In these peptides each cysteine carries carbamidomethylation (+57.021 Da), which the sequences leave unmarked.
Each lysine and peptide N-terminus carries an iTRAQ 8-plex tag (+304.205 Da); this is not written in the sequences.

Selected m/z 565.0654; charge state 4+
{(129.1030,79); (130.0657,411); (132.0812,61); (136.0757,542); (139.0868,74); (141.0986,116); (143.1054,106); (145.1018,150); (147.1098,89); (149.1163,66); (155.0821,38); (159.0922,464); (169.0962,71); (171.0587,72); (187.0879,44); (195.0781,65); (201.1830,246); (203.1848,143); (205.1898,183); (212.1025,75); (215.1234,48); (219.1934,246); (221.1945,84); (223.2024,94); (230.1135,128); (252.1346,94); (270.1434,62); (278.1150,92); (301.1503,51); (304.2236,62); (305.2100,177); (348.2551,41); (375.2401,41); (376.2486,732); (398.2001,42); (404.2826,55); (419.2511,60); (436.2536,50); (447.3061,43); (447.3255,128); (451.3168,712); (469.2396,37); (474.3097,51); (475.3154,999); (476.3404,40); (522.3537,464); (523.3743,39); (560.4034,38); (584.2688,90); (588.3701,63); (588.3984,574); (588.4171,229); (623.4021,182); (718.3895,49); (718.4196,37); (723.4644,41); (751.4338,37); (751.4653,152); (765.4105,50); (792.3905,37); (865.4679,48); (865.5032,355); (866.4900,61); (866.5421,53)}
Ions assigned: y1 451.3168, y2 522.3537, y3 623.4021, b1 376.2486, b2 475.3154, b3 588.3984, b4 751.4653, b5 865.5032, a1 348.2551, a2 447.3255, a3 560.4034, a4 723.4644, int. PA 169.0962, int. NP 212.1025, int. TQ 230.1135, int. PAT-H2O 252.1346, int. PAT 270.1434, int. YN 278.1150, int. ATQ 301.1503, int. PATQ 398.2001, int. PATQA 469.2396, int. PATQAD 584.2688, immonium Y 136.0757, immonium W 159.0922, tag ion 305.2100
ID: AVIYNPATQADWTAK
Estimated probability: 99%
Mods: only the fixed ones | Theoretical neutral mass: 2256.2364 Da | Error: -1.7 ppm | Cleavages seen: 8 of 14 | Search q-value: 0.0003 | Protein's organism: Felis catus | Residues whose order the peaks leave open: P6-W12

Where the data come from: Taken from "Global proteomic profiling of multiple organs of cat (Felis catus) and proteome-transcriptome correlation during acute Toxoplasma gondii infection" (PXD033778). Organism of origin: Felis catus. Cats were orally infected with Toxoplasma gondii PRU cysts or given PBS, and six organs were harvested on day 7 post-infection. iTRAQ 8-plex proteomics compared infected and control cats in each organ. Sample conditions: time: 7 days post-infection. Cleavage enzyme: trypsin. The spectra were recorded on TripleTOF 5600.